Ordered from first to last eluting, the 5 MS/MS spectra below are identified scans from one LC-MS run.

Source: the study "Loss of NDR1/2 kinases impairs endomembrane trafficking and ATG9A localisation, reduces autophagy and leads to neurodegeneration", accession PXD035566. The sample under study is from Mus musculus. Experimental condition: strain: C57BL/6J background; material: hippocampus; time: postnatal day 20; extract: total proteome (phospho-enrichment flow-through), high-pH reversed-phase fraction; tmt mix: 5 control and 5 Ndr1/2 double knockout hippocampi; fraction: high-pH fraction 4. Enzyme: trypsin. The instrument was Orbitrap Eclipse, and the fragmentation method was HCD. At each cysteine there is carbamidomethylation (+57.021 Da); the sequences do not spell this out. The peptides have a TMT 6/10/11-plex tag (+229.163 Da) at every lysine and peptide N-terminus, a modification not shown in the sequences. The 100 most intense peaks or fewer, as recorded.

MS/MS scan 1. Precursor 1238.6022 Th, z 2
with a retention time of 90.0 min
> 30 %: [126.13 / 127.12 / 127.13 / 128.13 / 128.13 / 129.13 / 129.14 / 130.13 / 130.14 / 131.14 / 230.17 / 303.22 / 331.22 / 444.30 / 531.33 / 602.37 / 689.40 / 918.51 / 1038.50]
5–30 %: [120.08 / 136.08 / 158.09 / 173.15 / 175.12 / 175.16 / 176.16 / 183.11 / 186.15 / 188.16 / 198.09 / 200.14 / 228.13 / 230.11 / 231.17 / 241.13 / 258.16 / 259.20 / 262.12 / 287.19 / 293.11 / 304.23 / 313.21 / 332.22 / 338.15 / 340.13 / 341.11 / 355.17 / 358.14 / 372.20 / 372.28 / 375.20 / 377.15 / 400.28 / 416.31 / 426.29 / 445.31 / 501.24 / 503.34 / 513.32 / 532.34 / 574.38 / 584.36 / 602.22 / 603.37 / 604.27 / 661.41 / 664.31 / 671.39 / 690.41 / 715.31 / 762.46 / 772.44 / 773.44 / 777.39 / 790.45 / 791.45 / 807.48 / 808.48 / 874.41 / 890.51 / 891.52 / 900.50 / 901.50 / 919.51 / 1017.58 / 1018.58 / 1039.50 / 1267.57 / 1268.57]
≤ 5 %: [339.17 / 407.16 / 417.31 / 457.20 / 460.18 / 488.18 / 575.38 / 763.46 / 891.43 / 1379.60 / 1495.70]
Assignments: 175.12 y1 +R, 331.22 b1 +T, 444.30 b2 +I, 531.33 b3 +S, 602.37 b4 +A, 689.40 b5 +S, 790.45 b6 +T, 918.51 b7 +Q, 1017.58 b8 +V, 158.09 y1-NH3, 258.16 y2-CH4SO, 372.20 y3-CH4SO, 501.24 y4-CH4SO, 664.31 y5-CH4SO, 777.39 y6-CH4SO, 891.43 y7-CH4SO, 1038.50 y8-CH4SO, 1267.57 y11-CH4SO, 426.29 b2-H2O, 513.32 b3-H2O, 584.36 b4-H2O, 671.39 b5-H2O, 772.44 b6-H2O, 900.50 b7-H2O, 303.22 a1, 416.31 a2, 503.34 a3, 574.38 a4, 661.41 a5, 762.46 a6, 890.51 a7, 200.14 internal QV-CO, 228.13 internal QV, 230.11 internal TQ, 262.12 internal FN, 293.11 internal YE, 358.14 internal QGGD, 375.20 internal FNL, 377.15 internal DFN, 407.16 internal YEN, 120.08 imm. F, 136.08 imm. Y, 230.17 tag ion, 126.13 reporter, 127.12 reporter, 127.13 reporter, 128.13 reporter, 128.13 reporter, 129.13 reporter, 129.14 reporter, 130.13 reporter, 130.14 reporter, 131.14 reporter, 231.17 tag ion isotope, 304.23 a1 isotope, 332.22 b1 isotope, 417.31 a2 isotope, 445.31 b2 isotope, 532.34 b3 isotope, 575.38 a4 isotope, 603.37 b4 isotope, 690.41 b5 isotope, 763.46 a6 isotope, 773.44 b6-H2O isotope, 791.45 b6 isotope, 891.52 a7 isotope, 901.50 b7-H2O isotope, 919.51 b7 isotope, 1018.58 b8 isotope, 1039.50 y8-CH4SO isotope, 1268.57 y11-CH4SO isotope
Candidate: TISASTQVQGGDFNLYENM(+15.99)R (0.99)
Calculated mass: 2475.1903 Da | Backbone bonds with an ion: 9 of 19 | Order not shown by the fragments: Q9-M19

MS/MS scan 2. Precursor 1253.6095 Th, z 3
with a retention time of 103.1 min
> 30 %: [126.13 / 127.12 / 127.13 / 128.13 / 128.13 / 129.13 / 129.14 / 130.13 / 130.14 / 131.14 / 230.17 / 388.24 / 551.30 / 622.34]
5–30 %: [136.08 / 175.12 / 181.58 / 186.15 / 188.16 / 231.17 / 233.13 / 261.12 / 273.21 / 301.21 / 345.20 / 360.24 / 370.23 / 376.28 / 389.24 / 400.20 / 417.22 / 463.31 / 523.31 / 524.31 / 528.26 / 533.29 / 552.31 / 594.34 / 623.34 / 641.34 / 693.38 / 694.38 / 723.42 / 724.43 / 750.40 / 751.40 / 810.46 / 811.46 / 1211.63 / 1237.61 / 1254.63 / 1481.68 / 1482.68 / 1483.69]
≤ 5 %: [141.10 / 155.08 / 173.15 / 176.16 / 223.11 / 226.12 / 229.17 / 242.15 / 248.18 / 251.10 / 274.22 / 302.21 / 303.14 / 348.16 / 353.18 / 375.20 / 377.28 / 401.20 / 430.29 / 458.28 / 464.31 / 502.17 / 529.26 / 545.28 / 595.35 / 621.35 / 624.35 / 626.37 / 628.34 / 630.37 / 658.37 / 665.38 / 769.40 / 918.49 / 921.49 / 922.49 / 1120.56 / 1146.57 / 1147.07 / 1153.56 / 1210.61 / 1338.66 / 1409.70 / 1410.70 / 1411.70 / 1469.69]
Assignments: 376.28 y1 +K, 463.31 y2 +S, 626.37 y3 +Y, 723.42 y4 +P, 810.46 y5 +S, 301.21 b1 +A, 388.24 b2 +S, 551.30 b3 +Y, 622.34 b4 +A, 693.38 b5 +A, 750.40 b6 +G, 918.49 b8 +PA, 370.23 b2-H2O, 533.29 b3-H2O, 273.21 a1, 360.24 a2, 523.31 a3, 594.34 a4, 665.38 a5, 155.08 internal GP, 223.11 internal SY-CO, 226.12 internal AGP, 233.13 internal PY-CO, 242.15 internal QL, 251.10 internal SY, 261.12 internal PY, 348.16 internal SPY, 417.22 internal PYR, 545.28 internal PYRQ, 658.37 internal PYRQL, 136.08 imm. Y, 230.17 tag ion, 126.13 reporter, 127.12 reporter, 127.13 reporter, 128.13 reporter, 128.13 reporter, 129.13 reporter, 129.14 reporter, 130.13 reporter, 130.14 reporter, 131.14 reporter, 231.17 tag ion isotope, 274.22 a1 isotope, 302.21 b1 isotope, 377.28 y1 isotope, 389.24 b2 isotope, 464.31 y2 isotope, 524.31 a3 isotope, 552.31 b3 isotope, 595.35 a4 isotope, 623.34 b4 isotope, 624.35 b4 2nd isotope, 694.38 b5 isotope, 724.43 y4 isotope, 751.40 b6 isotope, 811.46 y5 isotope
Candidate: ASYAAGPASNYADPYRQLQYCASVDSPYSK (0.99)
Calculated mass: 3757.8088 Da | Backbone bonds with an ion: 12 of 29 | Order not shown by the fragments: P7-A8, S9-D25

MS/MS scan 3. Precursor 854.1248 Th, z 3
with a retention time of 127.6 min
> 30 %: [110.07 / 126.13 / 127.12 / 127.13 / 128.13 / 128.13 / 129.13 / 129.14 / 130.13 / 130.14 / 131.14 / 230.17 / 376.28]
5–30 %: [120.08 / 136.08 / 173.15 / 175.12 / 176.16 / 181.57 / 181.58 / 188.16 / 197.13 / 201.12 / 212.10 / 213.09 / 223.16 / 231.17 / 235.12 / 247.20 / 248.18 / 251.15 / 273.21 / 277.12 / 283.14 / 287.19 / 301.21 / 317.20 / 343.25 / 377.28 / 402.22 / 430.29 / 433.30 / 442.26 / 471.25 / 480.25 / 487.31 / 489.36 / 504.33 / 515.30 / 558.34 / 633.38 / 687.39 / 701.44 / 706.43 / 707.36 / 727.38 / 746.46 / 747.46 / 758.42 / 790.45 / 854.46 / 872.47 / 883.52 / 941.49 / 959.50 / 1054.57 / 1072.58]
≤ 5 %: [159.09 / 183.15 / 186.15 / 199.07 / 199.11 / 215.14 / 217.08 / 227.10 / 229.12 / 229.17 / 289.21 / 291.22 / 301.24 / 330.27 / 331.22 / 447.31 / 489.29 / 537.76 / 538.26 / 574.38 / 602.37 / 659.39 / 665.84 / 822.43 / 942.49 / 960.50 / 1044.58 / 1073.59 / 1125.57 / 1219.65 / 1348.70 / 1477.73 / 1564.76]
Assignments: 376.28 y1 +K, 504.33 y2 +Q, 633.38 y3 +E, 746.46 y4 +L, 883.52 y5 +H, 442.26 y5++, 317.20 b1 +S, 430.29 b2 +L, 558.34 b3 +Q, 687.39 b4 +E, 758.42 b5 +A, 872.47 b6 +N, 959.50 b7 +S, 1072.58 b8 +I, 1219.65 b9 +F, 1348.70 b10 +E, 1477.73 b11 +E, 1564.76 b12 +S, 487.31 y2-NH3, 941.49 b7-H2O, 1054.57 b8-H2O, 289.21 a1, 659.39 a4, 1044.58 a8, 199.07 internal ES-H2O, 201.12 internal SI, 217.08 internal ES, 223.16 internal LH-CO, 251.15 internal LH, 277.12 internal FE, 110.07 imm. H, 120.08 imm. F, 230.17 tag ion, 126.13 reporter, 127.12 reporter, 127.13 reporter, 128.13 reporter, 128.13 reporter, 129.13 reporter, 129.14 reporter, 130.13 reporter, 130.14 reporter, 131.14 reporter, 231.17 tag ion isotope, 377.28 y1 isotope, 747.46 y4 isotope, 942.49 b7-H2O isotope, 960.50 b7 isotope, 1073.59 b8 isotope
Candidate: SLQEANSIFEESLHLEQK (0.99)
Calculated mass: 2559.3586 Da | Backbone bonds with an ion: 17 of 17 | Order not shown by the fragments: none

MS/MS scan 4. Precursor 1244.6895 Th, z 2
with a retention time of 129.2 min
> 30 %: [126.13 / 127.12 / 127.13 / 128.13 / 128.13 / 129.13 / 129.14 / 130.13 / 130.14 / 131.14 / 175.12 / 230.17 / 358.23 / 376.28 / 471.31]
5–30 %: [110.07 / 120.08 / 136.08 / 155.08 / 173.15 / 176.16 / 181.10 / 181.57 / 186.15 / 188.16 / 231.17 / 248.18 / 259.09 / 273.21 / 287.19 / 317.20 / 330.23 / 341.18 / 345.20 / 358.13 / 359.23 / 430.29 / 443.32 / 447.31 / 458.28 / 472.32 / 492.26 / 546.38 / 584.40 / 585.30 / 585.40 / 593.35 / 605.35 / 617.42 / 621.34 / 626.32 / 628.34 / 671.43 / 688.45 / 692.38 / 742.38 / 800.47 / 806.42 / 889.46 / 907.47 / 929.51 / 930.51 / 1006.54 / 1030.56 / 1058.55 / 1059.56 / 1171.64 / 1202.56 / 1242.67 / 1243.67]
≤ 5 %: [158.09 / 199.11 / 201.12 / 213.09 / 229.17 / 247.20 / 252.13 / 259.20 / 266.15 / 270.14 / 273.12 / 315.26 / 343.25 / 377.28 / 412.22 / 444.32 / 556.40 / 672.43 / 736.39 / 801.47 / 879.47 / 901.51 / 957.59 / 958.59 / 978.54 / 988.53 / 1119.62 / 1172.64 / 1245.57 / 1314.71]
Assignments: 376.28 y1 +K, 447.31 y2 +A, 546.38 y3 +V, 617.42 y4 +A, 688.45 y5 +A, 957.59 y8 +PTA, 287.19 b1 +G, 358.23 b2 +A, 471.31 b3 +I, 584.40 b4 +L, 671.43 b5 +S, 800.47 b6 +E, 929.51 b7 +E, 1058.55 b8 +E, 1171.64 b9 +L, 1242.67 b10 +A, 430.29 y2-NH3, 259.20 a1, 330.23 a2, 443.32 a3, 556.40 a4, 901.51 a7, 1030.56 a8, 252.13 internal PTA-H2O, 270.14 internal PTA, 341.18 internal PTAA, 412.22 internal PTAAA, 230.17 tag ion, 126.13 reporter, 127.12 reporter, 127.13 reporter, 128.13 reporter, 128.13 reporter, 129.13 reporter, 129.14 reporter, 130.13 reporter, 130.14 reporter, 131.14 reporter, 231.17 tag ion isotope, 359.23 b2 isotope, 377.28 y1 isotope, 444.32 a3 isotope, 472.32 b3 isotope, 585.40 b4 isotope, 672.43 b5 isotope, 801.47 b6 isotope, 930.51 b7 isotope, 1059.56 b8 isotope, 1172.64 b9 isotope, 1243.67 b10 isotope
Candidate: GAILSEEELAAMSPTAAAVAK (0.99)
Calculated mass: 2487.3660 Da | Backbone bonds with an ion: 16 of 20 | Order not shown by the fragments: A11-S13, P14-A16

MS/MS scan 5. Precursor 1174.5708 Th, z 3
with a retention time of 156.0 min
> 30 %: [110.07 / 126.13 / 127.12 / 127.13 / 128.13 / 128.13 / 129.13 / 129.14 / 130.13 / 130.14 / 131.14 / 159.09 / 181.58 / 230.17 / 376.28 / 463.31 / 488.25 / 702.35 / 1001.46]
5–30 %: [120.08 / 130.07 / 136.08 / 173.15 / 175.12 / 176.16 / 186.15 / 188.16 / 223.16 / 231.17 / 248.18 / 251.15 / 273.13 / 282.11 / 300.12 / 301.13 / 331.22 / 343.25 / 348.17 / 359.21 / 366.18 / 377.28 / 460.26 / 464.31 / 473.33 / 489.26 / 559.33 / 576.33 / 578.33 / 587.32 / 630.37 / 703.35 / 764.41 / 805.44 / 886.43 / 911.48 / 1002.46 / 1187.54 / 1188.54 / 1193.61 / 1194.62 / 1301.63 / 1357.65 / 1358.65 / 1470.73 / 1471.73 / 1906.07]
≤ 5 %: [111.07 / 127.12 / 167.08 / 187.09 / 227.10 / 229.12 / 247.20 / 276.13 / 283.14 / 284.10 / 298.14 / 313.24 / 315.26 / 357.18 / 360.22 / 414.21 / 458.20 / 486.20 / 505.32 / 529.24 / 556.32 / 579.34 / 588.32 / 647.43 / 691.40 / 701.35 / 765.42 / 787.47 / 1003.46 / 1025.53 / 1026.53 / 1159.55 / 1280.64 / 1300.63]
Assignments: 376.28 y1 +K, 463.31 y2 +S, 578.33 y3 +D, 764.41 y4 +W, 911.48 y5 +F, 1025.53 y6 +N, 1193.61 y8 +PA, 1280.64 y9 +S, 359.21 b1 +E, 488.25 b2 +E, 587.32 b3 +V, 702.35 b4 +D, 886.43 b6 +PS, 1001.46 b7 +D, 1187.54 b8 +W, 1300.63 b9 +I, 1357.65 b10 +G, 1470.73 b11 +L, 223.16 y2-H2O++, 331.22 a1, 460.26 a2, 559.33 a3, 1159.55 a8, 229.12 internal EV, 251.15 internal HI, 273.13 internal YH-CO, 282.11 internal DPS-H2O, 283.14 internal PAN, 300.12 internal DPS, 301.13 internal YH, 366.18 internal HID, 414.21 internal LYH, 486.20 internal PSDW, 529.24 internal YHID, 110.07 imm. H, 120.08 imm. F, 136.08 imm. Y, 159.09 imm. W, 230.17 tag ion, 126.13 reporter, 127.12 reporter, 127.12 reporter, 127.13 reporter, 128.13 reporter, 128.13 reporter, 129.13 reporter, 129.14 reporter, 130.13 reporter, 130.14 reporter, 131.14 reporter, 111.07 imm. H isotope, 231.17 tag ion isotope, 360.22 b1 isotope, 377.28 y1 isotope, 464.31 y2 isotope, 489.26 b2 isotope, 579.34 y3 isotope, 588.32 b3 isotope, 703.35 b4 isotope, 765.42 y4 isotope, 1002.46 b7 isotope, 1003.46 b7 2nd isotope, 1026.53 y6 isotope, 1188.54 b8 isotope, 1194.62 y8 isotope, 1301.63 b9 isotope, 1358.65 b10 isotope, 1471.73 b11 isotope
Candidate: EEVDPSDWIGLYHIDENSPANFWDSK (0.99)
Calculated mass: 3520.6829 Da | Backbone bonds with an ion: 18 of 25 | Order not shown by the fragments: P5-S6, Y12-N17, P19-A20